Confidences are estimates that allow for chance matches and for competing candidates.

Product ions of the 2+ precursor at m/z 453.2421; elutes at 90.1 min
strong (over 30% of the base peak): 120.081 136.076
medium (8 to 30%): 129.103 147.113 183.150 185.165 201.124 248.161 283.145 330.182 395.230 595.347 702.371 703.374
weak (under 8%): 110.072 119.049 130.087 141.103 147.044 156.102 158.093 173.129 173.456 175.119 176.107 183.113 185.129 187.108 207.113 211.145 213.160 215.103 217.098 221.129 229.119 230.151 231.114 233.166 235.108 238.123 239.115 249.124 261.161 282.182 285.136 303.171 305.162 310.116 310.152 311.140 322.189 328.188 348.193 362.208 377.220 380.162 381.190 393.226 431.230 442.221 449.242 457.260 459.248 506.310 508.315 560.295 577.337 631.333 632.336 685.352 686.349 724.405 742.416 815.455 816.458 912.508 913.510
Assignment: YFSLFTK
How sure: 50%
Also possible: YFSIFTK, probability 50%
I/L variants: identical fragment masses.
Peak assignments, taking the likeliest candidate: y1 = 147.113, y2 = 248.161, y3 = 395.230, y4 = 508.315, y5 = 595.347, y6 = 742.416, b2 = 311.140, y1-H2O = 129.103, y1-NH3 = 130.087, y2-H2O = 230.151, y3-H2O = 377.220, y5-H2O = 577.337, y6-H2O = 724.405, b3-H2O = 380.162, a2 = 283.145, int(SL-CO) = 173.129, int(SL-H2O) = 183.113, int(SL) = 201.124, int(FS-CO) = 207.113, int(FS-H2O) = 217.098, int(FT-CO) = 221.129, int(FT-H2O) = 231.114, int(LF-CO) = 233.166, int(FS) = 235.108, int(FT) = 249.124, int(LF) = 261.161, int(FSL-H2O) = 330.182, int(FSL) = 348.193, int(LFT) = 362.208, int(SLFT) = 449.242, F immonium = 120.081, Y immonium = 136.076

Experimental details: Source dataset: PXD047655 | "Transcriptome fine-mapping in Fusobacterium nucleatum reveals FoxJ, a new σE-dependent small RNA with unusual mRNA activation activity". The sample originates from Fusobacterium nucleatum subsp. nucleatum ATCC 23726. Experimental condition: strain: ATCC 23726; material: cells; genome: NZ_CP028109.1. Digest: trypsin. Acquisition details: instrument Orbitrap Fusion, fragmentation HCD.